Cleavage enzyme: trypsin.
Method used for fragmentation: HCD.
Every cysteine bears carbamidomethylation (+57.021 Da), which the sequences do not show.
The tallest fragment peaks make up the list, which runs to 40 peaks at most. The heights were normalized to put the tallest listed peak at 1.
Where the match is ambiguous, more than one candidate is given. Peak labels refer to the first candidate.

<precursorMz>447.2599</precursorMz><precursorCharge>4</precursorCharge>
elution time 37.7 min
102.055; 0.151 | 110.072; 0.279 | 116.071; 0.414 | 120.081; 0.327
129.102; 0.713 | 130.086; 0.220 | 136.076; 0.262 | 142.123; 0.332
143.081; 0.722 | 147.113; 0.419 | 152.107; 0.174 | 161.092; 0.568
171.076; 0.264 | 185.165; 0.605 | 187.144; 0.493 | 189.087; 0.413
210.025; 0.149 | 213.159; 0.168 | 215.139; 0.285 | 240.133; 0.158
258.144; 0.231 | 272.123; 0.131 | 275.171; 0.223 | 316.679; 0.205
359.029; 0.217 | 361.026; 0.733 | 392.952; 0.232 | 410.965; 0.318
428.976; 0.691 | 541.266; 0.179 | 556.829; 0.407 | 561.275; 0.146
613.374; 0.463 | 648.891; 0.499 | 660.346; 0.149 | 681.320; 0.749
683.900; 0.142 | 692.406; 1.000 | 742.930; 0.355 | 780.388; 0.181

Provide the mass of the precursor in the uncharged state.
It is 1785.010 Da, since (m/z − 1.00728) × 4 gives that value.

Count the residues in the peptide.
16 residues long.

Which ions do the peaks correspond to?
ion	m/z
y1-H2O+	129.10
y1-NH3+	130.09
y1+	147.11
a2+	187.14
b2+	215.14
y2-NH3+	258.14
y2+	275.17
y9++	556.83
y10++	613.37
y11++	648.89
y12++	692.41
y13++	742.93

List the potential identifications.
LTSTSAITRQPNIKQK 99%

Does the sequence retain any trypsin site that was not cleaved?
2 altogether: after R9 and K14.

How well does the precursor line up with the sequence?
Using the theoretical m/z of 447.2600, one obtains an error of -0.2 ppm.

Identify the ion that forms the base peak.
Assignment for m/z 692.406: y12++, i.e. the last 12 residues (SAITRQPNIKQK), charge 2+.

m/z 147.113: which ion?
At m/z 147.113 the ion is y1+, which denotes the last residue (K), charge 1+.